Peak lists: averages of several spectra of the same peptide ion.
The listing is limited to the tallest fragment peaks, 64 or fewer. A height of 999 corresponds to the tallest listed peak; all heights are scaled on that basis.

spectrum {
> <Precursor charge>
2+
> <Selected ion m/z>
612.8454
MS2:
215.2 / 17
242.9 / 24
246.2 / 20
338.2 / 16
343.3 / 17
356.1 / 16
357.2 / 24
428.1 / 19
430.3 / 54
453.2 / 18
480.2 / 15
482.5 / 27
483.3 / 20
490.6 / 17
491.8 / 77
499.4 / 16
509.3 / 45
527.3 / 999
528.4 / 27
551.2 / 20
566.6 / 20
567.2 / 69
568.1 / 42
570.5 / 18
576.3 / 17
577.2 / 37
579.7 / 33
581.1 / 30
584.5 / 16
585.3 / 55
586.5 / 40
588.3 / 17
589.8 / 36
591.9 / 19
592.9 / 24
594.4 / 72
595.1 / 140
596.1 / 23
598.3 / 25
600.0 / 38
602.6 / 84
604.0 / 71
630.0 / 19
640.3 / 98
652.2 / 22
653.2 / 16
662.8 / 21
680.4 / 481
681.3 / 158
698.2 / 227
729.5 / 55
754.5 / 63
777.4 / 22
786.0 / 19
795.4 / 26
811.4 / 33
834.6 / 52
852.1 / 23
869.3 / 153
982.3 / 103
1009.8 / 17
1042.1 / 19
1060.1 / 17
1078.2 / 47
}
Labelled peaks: y2 = 246.2, y4 = 430.3, y5 = 527.3, y6 = 640.3, y7 = 754.5, y8 = 869.3, y9 = 982.3, y9²⁺ = 491.8, b2 = 242.9, b5 = 585.3, b6 = 698.2, b7 = 795.4, y5-H2O = 509.3, b5-H2O = 567.2, b6-H2O = 680.4, b7-H2O = 777.4, y5 isotope = 528.4
Ranking:
1. EIIDNLPPSVK [99%]
Modified residues: none
Theoretical neutral mass: 1223.6762 Da
Protein match: Putative 2-hydroxyacid dehydrogenase UNK4.10 (SPAC2E11.10, O14075)
Location: 72-82
Order taken from the database: E1-I2, P8-S9, V10-K11

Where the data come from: The biological material was derived from Schizosaccharomyces pombe. Peptides were fragmented with CID. Fragment tolerance: 0.5 m/z.